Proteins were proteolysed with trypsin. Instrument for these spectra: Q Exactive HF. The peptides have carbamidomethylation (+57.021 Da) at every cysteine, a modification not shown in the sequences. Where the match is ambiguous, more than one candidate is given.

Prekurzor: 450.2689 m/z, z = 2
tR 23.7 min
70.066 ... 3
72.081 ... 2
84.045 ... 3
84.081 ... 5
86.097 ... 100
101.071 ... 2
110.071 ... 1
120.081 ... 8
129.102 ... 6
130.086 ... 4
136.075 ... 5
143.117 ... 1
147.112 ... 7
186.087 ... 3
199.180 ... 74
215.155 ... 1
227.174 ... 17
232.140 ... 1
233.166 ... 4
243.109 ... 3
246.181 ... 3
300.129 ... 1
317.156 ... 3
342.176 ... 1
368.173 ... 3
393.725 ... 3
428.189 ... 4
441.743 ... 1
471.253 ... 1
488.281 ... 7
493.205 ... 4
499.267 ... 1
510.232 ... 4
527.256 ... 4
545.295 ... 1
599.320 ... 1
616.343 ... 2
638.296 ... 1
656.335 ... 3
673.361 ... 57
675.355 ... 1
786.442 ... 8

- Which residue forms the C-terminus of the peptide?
  K = lysine.

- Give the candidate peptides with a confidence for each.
  1. LLGQNQVK (confidence 99%)

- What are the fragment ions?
  72.081 -> imm. V, 84.045 -> imm. Q-NH3, 84.081 -> imm. K-NH3, 86.097 -> imm. L/I, 101.071 -> imm. Q, 129.102 -> y1-H2O, 130.086 -> y1-NH3, 147.112 -> y1, 186.087 -> GQ internal, 199.180 -> a2, 227.174 -> b2, 243.109 -> QN internal, 246.181 -> y2, 300.129 -> GQN internal, 342.176 -> NQV internal, 393.725 -> y7^2, 428.189 -> GQNQ internal, 471.253 -> y4-NH3, 488.281 -> y4, 616.343 -> y5, 656.335 -> y6-NH3, 673.361 -> y6, 786.442 -> y7

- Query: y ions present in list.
  y1, y2, y4, y5, y6 and y7.

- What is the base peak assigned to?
  Identity of m/z 86.097: imm. L/I - the immonium ion of leucine or isoleucine.